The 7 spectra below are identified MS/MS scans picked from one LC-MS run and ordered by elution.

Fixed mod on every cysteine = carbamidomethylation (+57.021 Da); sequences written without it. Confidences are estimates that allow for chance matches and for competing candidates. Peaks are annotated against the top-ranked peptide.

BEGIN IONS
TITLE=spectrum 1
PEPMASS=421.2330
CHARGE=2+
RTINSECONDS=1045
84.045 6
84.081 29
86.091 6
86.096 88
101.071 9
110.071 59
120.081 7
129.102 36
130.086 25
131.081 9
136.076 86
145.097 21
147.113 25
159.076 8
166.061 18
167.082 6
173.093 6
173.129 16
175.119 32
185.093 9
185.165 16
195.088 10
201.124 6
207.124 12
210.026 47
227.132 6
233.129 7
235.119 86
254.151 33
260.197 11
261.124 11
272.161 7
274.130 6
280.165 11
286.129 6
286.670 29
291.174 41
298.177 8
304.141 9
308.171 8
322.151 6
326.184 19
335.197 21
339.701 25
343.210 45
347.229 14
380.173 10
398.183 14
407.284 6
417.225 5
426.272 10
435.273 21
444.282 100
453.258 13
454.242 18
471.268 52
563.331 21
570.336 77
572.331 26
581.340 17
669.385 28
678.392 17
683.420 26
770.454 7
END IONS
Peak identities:
- 147.11: y1
- 260.20: y2
- 347.23: y3
- 444.28: y4
- 581.34: y5
- 291.17: y5++
- 678.39: y6
- 339.70: y6++
- 261.12: b2
- 398.18: b3
- 129.10: y1-H2O
- 130.09: y1-NH3
- 426.27: y4-H2O
- 563.33: y5-H2O
- 380.17: b3-H2O
- 233.13: a2
- 280.17: internal PSI-H2O
- 298.18: internal PSI
- 304.14: internal HPS-H2O
- 322.15: internal HPS
- 84.08: imm K-NH3
- 86.10: imm L/I
- 110.07: imm H
- 136.08: imm Y
Proposed peptides:
1. YPHPSIK 99%
Calculated monoisotopic mass: 840.4494 Da; Order taken from the database: none

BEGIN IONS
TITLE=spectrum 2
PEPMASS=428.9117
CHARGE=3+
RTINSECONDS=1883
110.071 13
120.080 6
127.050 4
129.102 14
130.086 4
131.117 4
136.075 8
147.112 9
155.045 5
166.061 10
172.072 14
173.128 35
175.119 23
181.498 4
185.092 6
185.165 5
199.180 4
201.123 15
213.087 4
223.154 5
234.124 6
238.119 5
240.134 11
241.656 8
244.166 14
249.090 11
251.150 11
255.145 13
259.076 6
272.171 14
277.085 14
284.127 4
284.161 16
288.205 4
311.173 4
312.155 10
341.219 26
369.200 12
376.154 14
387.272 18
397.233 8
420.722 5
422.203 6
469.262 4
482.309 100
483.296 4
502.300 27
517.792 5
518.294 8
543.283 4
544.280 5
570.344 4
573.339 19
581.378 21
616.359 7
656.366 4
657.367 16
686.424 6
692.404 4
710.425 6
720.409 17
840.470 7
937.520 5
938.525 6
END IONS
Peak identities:
- 175.12: y1
- 369.20: y3
- 840.47: y8
- 937.52: y9
- 469.26: y9++
- 517.79: y10++
- 251.15: b2
- 223.15: a2
- 110.07: imm H
Proposed peptides:
1. IHPPSASLLGHR 90%
Calculated monoisotopic mass: 1283.7099 Da; Order taken from the database: I1-H2, S5-L9, G10-H11

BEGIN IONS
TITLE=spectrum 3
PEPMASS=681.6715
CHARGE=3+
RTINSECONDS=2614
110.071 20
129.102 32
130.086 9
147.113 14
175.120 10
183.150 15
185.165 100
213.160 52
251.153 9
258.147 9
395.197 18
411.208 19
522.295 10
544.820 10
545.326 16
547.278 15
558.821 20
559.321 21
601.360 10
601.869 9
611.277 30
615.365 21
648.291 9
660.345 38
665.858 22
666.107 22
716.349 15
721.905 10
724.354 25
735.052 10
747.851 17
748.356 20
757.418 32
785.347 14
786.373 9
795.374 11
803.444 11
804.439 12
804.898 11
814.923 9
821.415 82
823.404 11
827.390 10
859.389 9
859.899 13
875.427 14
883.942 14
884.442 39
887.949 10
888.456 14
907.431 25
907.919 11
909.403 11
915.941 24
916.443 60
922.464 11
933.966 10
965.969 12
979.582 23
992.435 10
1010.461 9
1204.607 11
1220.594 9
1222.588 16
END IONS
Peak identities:
- 147.11: y1
- 395.20: y3
- 611.28: y5
- 724.35: y6
- 821.42: y7
- 411.21: y7++
- 922.46: y8
- 859.39: y15++
- 915.94: y16++
- 213.16: b2
- 1222.59: b11
- 660.35: b12++
- 875.43: b16++
- 129.10: y1-H2O
- 130.09: y1-NH3
- 547.28: y5-CH4SO
- 827.39: y15-CH4SO++
- 907.43: y16-NH3++
- 803.44: b7-H2O
- 804.44: b7-NH3
- 1204.61: b11-H2O
- 185.17: a2
- 110.07: imm H
- 859.90: y15++ M+1
Proposed peptides:
1. IVLEQTHDANTPITDTM[+15.9949]K 99%
Calculated monoisotopic mass: 2041.9990 Da; Order taken from the database: I1-V2, E4-N10, T14-D15

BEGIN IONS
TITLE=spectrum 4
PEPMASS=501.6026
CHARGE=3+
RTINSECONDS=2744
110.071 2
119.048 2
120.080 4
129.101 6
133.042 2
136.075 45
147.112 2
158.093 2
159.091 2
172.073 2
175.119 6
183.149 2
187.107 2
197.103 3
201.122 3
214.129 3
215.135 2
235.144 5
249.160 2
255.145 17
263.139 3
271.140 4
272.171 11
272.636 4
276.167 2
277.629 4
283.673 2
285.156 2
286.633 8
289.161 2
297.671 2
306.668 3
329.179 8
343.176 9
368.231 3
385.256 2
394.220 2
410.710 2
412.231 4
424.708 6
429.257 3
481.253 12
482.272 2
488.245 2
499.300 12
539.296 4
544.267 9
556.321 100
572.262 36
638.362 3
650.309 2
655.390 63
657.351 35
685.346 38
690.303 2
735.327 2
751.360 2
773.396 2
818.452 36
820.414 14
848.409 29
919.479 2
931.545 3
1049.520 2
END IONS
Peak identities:
- 175.12: y1
- 272.17: y2
- 385.26: y3
- 499.30: y4
- 556.32: y5
- 655.39: y6
- 818.45: y7
- 931.55: y8
- 214.13: b2
- 412.23: b4
- 572.26: b5
- 286.63: b5++
- 685.35: b6
- 343.18: b6++
- 848.41: b7
- 424.71: b7++
- 158.09: y1-NH3
- 255.15: y2-NH3
- 368.23: y3-NH3
- 482.27: y4-NH3
- 539.30: y5-NH3
- 638.36: y6-NH3
- 197.10: b2-NH3
- 394.22: b4-H2O
- 277.63: b5-H2O++
- 544.27: a5
- 657.35: a6
- 820.41: a7
- 172.07: internal GN
- 235.14: internal YV-CO
- 263.14: internal YV
- 271.14: internal VGN
- 285.16: internal GNL
- 133.04: imm C(cam)
- 136.08: imm Y
Proposed peptides:
1. GRPTCIYVGNLPR 99%
Calculated monoisotopic mass: 1501.7824 Da; Order taken from the database: G1-R2, P3-T4

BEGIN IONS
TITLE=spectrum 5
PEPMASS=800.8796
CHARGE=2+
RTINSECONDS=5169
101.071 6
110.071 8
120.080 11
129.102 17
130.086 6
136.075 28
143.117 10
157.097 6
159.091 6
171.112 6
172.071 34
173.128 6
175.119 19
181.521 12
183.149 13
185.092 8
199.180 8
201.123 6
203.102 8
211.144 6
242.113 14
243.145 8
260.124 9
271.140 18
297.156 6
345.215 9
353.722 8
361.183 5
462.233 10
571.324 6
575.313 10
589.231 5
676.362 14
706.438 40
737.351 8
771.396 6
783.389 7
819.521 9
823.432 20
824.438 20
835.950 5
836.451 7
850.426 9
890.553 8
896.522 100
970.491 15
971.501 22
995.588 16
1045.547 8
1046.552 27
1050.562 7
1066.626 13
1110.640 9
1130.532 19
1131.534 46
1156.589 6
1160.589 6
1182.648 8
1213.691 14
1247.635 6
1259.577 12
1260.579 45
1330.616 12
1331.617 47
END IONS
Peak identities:
- 175.12: y1
- 361.18: y3
- 462.23: y4
- 575.31: y5
- 676.36: y6
- 823.43: y7
- 970.49: y8
- 1130.53: y9
- 1259.58: y10
- 1330.62: y11
- 172.07: b2
- 271.14: b3
- 243.15: a3
- 120.08: imm F
- 824.44: y7 M+1
Proposed peptides:
1. GNVAECFFTLTGER 90%
Calculated monoisotopic mass: 1599.7351 Da; Order taken from the database: G1-N2, G12-E13

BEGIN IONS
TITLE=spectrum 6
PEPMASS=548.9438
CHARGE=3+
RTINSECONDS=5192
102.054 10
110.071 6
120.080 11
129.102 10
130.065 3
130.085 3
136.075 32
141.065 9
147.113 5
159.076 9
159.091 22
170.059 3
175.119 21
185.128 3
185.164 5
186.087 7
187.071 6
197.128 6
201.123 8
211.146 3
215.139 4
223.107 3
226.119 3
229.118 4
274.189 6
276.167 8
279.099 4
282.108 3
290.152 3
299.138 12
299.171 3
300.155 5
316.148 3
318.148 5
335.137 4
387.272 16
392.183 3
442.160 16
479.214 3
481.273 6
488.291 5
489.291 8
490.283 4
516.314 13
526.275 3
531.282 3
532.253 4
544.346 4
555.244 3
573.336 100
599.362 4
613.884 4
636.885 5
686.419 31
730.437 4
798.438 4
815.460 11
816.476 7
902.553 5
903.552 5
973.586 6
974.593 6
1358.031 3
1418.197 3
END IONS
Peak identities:
- 175.12: y1
- 274.19: y2
- 387.27: y3
- 516.31: y4
- 573.34: y5
- 686.42: y6
- 815.46: y7
- 442.16: b3
- 555.24: b4
- 798.44: y7-NH3
- 299.14: a2
- 159.08: internal GE-CO
- 187.07: internal GE
- 201.12: internal LS
- 229.12: internal DL
- 279.10: internal YD
- 300.16: internal EIG
- 316.15: internal DLS
- 392.18: internal YDL
- 479.21: internal YDLS
- 102.05: imm E
- 136.08: imm Y
Proposed peptides:
1. YYDLSSTEIGELVR 99%
Calculated monoisotopic mass: 1643.8043 Da; Order taken from the database: Y1-D3, S5-T7

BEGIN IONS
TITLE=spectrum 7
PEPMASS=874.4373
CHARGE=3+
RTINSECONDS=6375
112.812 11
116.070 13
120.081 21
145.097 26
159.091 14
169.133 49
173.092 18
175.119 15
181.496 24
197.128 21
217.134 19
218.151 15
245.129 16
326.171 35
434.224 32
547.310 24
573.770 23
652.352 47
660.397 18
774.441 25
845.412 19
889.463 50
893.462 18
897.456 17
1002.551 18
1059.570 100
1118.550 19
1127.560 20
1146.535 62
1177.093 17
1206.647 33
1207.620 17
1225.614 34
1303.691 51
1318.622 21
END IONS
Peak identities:
- 218.15: y2
- 434.22: y4
- 547.31: y5
- 660.40: y6
- 774.44: y7
- 889.46: y8
- 1002.55: y9
- 1059.57: y10
- 1206.65: y11
- 1303.69: y12
- 652.35: y12++
- 173.09: b2
- 1318.62: b12
- 1118.55: y20-NH3++
- 145.10: a2
- 169.13: internal PV-CO
- 197.13: internal PV
- 217.13: internal PF-CO
- 245.13: internal PF
- 326.17: internal PVE
- 120.08: imm F
Proposed peptides:
1. TAPVEFEKDVSDPFGLDNLLSEAK 90%
Calculated monoisotopic mass: 2620.2908 Da; Order taken from the database: T1-A2, P3-D12, S21-E22, A23-K24

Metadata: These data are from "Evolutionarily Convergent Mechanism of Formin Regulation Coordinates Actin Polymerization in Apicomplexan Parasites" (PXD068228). organism=Toxoplasma gondii ME49. Sample conditions: strain: ME49; extract: in-gel tryptic digest. Digestion: trypsin. The mass spectrometer used for acquisition was Orbitrap Eclipse.